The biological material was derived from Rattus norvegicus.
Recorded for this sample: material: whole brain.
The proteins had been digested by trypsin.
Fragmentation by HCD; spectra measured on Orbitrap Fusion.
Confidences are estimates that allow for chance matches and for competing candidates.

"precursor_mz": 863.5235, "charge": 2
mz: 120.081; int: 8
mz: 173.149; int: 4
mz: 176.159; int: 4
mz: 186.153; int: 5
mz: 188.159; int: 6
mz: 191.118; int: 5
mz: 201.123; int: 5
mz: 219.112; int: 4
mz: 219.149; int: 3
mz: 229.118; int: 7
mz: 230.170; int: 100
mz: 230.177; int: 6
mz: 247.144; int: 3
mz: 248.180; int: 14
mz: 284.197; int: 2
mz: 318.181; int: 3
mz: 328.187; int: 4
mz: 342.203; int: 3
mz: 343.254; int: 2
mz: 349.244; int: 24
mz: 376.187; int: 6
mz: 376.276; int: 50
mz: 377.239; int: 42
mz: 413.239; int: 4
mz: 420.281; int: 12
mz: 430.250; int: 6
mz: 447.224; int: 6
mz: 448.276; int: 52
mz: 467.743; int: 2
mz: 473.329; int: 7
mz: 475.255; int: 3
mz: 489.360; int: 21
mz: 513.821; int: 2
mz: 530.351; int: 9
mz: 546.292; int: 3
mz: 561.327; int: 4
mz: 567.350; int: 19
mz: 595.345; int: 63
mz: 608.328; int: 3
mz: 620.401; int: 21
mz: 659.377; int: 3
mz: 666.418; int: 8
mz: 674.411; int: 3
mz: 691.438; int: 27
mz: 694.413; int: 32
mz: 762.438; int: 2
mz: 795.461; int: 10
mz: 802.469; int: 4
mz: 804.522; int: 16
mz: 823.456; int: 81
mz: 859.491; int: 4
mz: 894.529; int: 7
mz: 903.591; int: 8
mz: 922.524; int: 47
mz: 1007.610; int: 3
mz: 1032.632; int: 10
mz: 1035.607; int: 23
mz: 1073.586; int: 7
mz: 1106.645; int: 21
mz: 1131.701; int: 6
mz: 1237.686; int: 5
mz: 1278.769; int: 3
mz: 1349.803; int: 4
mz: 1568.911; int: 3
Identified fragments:
376.276 → y1
489.360 → y2
620.401 → y3
691.438 → y4
804.522 → y5
903.591 → y6
1032.632 → y7
1131.701 → y8
1278.769 → y9
1349.803 → y10
377.239 → b1
448.276 → b2
595.345 → b3
694.413 → b4
823.456 → b5
922.524 → b6
1035.607 → b7
1106.645 → b8
1237.686 → b9
674.411 → y4-NH3
349.244 → a1
420.281 → a2
567.350 → a3
666.418 → a4
795.461 → a5
894.529 → a6
1007.610 → a7
191.118 → int(AF-CO)
201.123 → int(VE-CO)
219.112 → int(AF)
219.149 → int(FV-CO)
229.118 → int(VE)
247.144 → int(FV)
284.197 → int(VIA)
318.181 → int(AFV)
328.187 → int(VEV)
342.203 → int(EVI)
376.187 → int(FVE)
413.239 → int(EVIA)
447.224 → int(AFVE)
475.255 → int(FVEV)
120.081 → F immonium
230.170 → intact tag
Call: [TMT6plex]-FAFVEVIAMIK[TMT6plex], probability 0.99
Chemical formula: C78[13C]8H138N14[15N]2O18S; Precursor mass error: +1.1 ppm; Matched intensity: 88%; Bonds covered: 10 of 10; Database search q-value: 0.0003; Protein match: Cytoplasmic FMR1-interacting protein (Cyfip2, A0A0G2JT63); Location: 448-458; Observed mass: 1725.032 Da